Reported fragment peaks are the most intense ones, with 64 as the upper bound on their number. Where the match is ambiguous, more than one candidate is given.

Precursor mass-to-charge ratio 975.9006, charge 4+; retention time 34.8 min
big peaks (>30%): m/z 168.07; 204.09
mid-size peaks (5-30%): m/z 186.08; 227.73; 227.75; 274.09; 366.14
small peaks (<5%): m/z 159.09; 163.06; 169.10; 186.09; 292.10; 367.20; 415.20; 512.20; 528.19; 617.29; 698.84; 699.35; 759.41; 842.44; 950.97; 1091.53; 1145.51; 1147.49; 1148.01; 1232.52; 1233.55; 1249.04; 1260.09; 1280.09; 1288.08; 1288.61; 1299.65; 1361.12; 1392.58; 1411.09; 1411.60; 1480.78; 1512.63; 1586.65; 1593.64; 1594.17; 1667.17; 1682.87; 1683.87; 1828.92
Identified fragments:
y3 367.20
y5 617.29
y10 1145.51
y11 1232.52
y12 1392.58
b3 415.20
b6 699.35
oxonium HexNAc-2H2O 168.07
oxonium HexNAc-H2O 186.08
oxonium HexNAc 204.09
oxonium HexHexNAc 366.14
oxonium HexHexNAcFuc 512.20
oxonium Hex2HexNAc 528.19
Y1^2 1147.49
Y2^2 1249.04
Y4^2 1411.09
Imm-W 159.09
Y4^2 iso1 1411.60
Call: LDWLGNC[Carbamidomethyl]SGLNDESYGYK carrying about 1810 Da of N-glycan of unsettled composition [highly likely]
Observed mass: 3899.573 Da

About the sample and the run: Digest: trypsin. Fragmentation used: HCD.